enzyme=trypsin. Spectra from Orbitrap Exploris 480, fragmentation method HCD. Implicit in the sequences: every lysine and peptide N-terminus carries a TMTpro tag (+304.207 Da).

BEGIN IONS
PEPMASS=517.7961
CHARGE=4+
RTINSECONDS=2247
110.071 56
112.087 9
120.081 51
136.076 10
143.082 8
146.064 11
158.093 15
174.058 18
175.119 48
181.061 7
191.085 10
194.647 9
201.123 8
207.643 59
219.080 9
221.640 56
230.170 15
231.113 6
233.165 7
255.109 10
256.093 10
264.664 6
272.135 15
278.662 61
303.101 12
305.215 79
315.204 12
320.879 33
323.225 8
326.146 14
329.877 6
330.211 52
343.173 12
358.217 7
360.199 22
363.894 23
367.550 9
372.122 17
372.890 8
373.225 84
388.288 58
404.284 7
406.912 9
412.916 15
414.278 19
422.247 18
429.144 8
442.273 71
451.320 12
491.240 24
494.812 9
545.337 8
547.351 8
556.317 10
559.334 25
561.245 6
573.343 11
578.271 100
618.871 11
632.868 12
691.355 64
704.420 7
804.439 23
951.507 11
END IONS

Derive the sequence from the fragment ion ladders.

Taking the precursor at m/z 517.7961 with its charge of 4+, we get a neutral mass of 2067.155 Da.

The y ions, taken from the C-terminus, build up from water plus a proton (19.018):
y1 175.119: +156.101 = R
y3 360.199: +185.080 = a gap that fits A + N, or G + Q (order open)
y4 491.240: +131.041 = M
y5 578.271: +87.031 = S
y6 691.355: +113.084 = L/I
y7 804.439: +113.084 = L/I
y8 951.507: +147.068 = F
Beyond the last y ion, up to the whole peptide (MH+): 1116.66 = a gap, not read here

b ions, from the N-terminus, starting at a proton (1.007):
b1 442.273: +441.266 = H with the terminal +304.21
b2 556.317: +114.044 = N

From b 556.317, y 951.507 and the neutral mass: 561.35 = a gap that fits E + K(+304.21) (order open)

Putting the steps together: HN<561.35>FLLSM<185.080>R. This is not a full sequence. Read L as L or I.

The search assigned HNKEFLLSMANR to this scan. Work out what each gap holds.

K[+304.2071]E weighs 561.345, for the gap of 561.35.
AN weighs 185.080, for the gap of 185.080.
The whole peptide comes to 2067.154 Da, against 2067.155 measured.

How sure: high, 99%
Annotation: 578.271 y5, 373.225 b4^3, 305.215 tag ion, 442.273 b1, 691.355 y6, 278.662 b2^2, 221.640 b1^2, 110.071 immonium H, 330.211 b3^3, 120.081 immonium F, 175.119 y1, 559.334 b4^2, 491.240 y4, 804.439 y7, 360.199 y3, 414.278 a1, 422.247 b5^3, 272.135 y2-NH3, 158.093 y1-NH3, 343.173 y3-NH3, 632.868 b5^2, 951.507 y8, 191.085 internal SM-CO, 556.317 b2, 112.087 immonium R-NH3, 494.812 b3^2, 219.080 internal SM, 201.123 internal LS, 547.351 internal NK, 561.245 y5-NH3